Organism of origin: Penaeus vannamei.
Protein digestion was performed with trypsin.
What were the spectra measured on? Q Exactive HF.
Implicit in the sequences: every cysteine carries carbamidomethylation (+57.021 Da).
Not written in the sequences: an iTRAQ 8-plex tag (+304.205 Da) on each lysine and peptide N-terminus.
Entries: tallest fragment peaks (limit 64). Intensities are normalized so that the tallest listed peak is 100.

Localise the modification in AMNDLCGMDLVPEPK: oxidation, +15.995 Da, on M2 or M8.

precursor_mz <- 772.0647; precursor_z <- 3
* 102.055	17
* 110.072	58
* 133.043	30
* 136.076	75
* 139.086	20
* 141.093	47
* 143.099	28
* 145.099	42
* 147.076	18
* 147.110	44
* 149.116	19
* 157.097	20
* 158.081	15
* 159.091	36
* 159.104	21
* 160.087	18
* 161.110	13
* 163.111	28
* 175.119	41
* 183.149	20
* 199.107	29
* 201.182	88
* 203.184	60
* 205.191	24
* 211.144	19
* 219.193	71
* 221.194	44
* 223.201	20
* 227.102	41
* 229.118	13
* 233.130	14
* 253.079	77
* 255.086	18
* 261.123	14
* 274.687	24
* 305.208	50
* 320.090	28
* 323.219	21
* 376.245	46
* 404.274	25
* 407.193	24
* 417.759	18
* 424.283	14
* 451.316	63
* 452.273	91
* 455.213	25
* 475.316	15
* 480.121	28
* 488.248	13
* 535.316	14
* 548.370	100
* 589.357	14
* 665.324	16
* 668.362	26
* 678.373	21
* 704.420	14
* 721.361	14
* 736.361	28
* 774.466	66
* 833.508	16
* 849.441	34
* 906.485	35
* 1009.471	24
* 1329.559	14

With the modification on M8 there is a fit to b4 at 736.361, b5 at 849.441 and b6 at 1009.471; with it on M2 there is not. The modification is placed on M8, which gives AMNDLCGM[+15.9949]DLVPEPK.

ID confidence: 0.99
Explained peaks: {"102.055": "immonium E", "133.043": "immonium C(cam)", "274.687": "y2^2", "376.245": "b1", "451.316": "y1", "548.370": "y2", "736.361": "b4", "774.466": "y4", "849.441": "b5", "1009.471": "b6"}